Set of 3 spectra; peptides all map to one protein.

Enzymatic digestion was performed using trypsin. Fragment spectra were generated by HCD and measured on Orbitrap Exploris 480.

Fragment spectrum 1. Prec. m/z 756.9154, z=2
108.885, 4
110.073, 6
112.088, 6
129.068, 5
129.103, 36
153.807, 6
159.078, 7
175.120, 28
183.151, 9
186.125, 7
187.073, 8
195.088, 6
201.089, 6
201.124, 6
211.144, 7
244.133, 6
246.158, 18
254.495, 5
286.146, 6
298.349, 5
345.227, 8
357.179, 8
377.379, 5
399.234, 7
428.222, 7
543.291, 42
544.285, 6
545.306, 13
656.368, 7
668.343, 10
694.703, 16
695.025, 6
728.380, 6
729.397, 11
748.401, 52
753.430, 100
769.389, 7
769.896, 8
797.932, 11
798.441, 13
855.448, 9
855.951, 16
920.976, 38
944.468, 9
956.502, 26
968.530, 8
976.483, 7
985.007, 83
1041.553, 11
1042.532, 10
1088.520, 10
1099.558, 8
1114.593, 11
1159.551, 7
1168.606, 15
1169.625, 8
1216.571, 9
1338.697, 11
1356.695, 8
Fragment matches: [(175.12, "y1 +R"), (246.16, "y2 +A"), (345.23, "y3 +V"), (545.31, "y5 +AE"), (944.47, "y9"), (1114.59, "y11 +AV"), (1356.70, "y13 +LE"), (399.23, "b3 +RLE"), (968.53, "b9"), (1168.61, "b11 +AE"), (1338.70, "b13 +VA"), (748.40, "precursor-17^2"), (112.09, "imm(R-17)")]
Peptide call: RLEAVQAAEAEVAR
Posterior probability: 0.99

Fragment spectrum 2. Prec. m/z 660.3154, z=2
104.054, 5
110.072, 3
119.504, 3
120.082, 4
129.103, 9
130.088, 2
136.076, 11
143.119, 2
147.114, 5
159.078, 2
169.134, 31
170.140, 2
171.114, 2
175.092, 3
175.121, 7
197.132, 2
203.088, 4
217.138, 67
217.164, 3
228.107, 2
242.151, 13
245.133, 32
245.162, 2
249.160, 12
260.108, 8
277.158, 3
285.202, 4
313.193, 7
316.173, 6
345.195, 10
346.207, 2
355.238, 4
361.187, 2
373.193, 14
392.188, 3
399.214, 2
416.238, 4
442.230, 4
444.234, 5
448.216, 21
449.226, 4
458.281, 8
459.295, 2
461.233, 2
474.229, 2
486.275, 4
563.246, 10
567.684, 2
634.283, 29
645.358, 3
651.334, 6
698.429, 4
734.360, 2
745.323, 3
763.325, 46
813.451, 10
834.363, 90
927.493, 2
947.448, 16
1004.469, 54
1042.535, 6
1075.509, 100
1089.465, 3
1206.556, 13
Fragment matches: [(175.12, "y1 +R"), (361.19, "y3 +GE"), (448.22, "y4 +S"), (563.25, "y5 +D"), (634.28, "y6 +A"), (763.33, "y7 +E"), (834.36, "y8 +A"), (947.45, "y9 +L"), (474.23, "y9^2"), (1004.47, "y10 +G"), (1075.51, "y11 +A"), (1206.56, "y12 +M"), (245.13, "b2 +IM"), (316.17, "b3 +A"), (373.19, "b4 +G"), (486.28, "b5 +L"), (217.14, "a2"), (345.20, "a4"), (458.28, "a5"), (143.12, "int GL-28"), (171.11, "int GL"), (175.09, "int MA-28"), (203.09, "int MA"), (242.15, "int AGL"), (260.11, "int MAG"), (104.05, "imm(M)")]
Peptide call: IMAGLAEADSGER
Posterior probability: 0.90

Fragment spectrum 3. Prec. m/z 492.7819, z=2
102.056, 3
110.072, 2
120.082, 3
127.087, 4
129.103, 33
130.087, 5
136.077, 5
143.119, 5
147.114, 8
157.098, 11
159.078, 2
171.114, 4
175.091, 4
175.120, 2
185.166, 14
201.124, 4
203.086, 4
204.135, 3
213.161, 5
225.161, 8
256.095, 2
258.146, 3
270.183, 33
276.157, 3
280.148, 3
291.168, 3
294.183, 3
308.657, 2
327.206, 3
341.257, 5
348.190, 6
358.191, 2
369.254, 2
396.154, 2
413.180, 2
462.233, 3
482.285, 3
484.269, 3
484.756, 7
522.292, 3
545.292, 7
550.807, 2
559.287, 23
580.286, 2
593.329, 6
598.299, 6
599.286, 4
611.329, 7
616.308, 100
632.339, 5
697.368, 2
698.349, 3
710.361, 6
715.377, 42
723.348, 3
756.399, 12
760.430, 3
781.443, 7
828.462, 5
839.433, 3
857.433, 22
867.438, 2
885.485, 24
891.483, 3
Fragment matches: [(147.11, "y1 +K"), (204.14, "y2 +G"), (291.17, "y3 +S"), (348.19, "y4 +G"), (462.23, "y5 +N"), (559.29, "y6 +P"), (280.15, "y6^2"), (616.31, "y7 +G"), (308.66, "y7^2"), (715.38, "y8 +V"), (358.19, "y8^2"), (828.46, "y9 +L"), (885.49, "y10 +G"), (157.10, "b2 +VG"), (270.18, "b3 +L"), (369.25, "b4 +V"), (130.09, "y1-17"), (598.30, "y7-18"), (599.29, "y7-17"), (697.37, "y8-18"), (698.35, "y8-17"), (129.10, "a2"), (341.26, "a4"), (484.27, "precursor-17^2"), (143.12, "int GL-28"), (171.11, "int GL"), (185.17, "int LV-28"), (213.16, "int LV"), (327.21, "int GLVG"), (413.18, "int PNGSG")]
Peptide call: VGLVGPNGSGK
Posterior probability: 0.99

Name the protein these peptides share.
ABC transporter ATP-binding protein (C3Y92_18655, A0A4P6HSN8, Solidesulfovibrio carbinolicus).

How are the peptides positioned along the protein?
VGLVGPNGSGK (34-44), IMAGLAEADSGER (50-62), RLEAVQAAEAEVAR (581-594).

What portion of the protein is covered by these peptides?
38 of 607 residues, which is 6%.